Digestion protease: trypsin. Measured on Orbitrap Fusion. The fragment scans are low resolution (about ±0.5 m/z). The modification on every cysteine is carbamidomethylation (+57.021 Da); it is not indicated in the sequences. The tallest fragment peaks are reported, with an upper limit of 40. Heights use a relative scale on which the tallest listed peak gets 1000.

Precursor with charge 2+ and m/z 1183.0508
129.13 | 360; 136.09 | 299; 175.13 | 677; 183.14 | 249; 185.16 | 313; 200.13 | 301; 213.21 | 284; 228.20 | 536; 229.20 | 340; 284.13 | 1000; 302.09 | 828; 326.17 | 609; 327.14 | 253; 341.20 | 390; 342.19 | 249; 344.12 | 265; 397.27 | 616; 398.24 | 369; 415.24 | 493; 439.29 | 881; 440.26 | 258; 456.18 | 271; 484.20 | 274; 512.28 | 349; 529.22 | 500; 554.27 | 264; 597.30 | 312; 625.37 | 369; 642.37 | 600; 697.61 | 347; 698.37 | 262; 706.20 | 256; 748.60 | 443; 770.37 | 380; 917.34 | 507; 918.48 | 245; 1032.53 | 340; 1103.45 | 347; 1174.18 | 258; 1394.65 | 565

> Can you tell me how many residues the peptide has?
21 residues.

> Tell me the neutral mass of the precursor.
Computed: 2364.087 Da. Method: (m/z − 1.00728) × 2.

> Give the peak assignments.
136.09 (imm Y) | 175.13 (y1 or a2) | 185.16 (b2-H2O) | 284.13 (b3-H2O) | 302.09 (b3) | 397.27 (b4-H2O) | 415.24 (b4) | 439.29 (y3) | 440.26 (y3 isotope) | 512.28 (b5-NH3) | 529.22 (b5) | 554.27 (y4) | 625.37 (b6-NH3) | 642.37 (b6) | 748.60 (y13++) | 770.37 (y6) | 917.34 (y7) | 918.48 (y7 isotope) | 1032.53 (y8 or y18++) | 1103.45 (y9) | 1174.18 (precursor-H2O++) | 1394.65 (y12)

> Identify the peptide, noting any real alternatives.
1. DSVINLLDTPGHADFSEDTYR, 0.99

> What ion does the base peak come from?
The ion observed at m/z 284.13 is b3-H2O. It represents the first 3 residues (DSV), charge 1+ after loss of water.

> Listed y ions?
y3, y4, y6, y7, y9, y12 and y13.

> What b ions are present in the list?
b3, b4, b5 and b6.

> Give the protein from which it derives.
Peptide chain release factor 3 (prfC, I7F834), residues 105 to 125.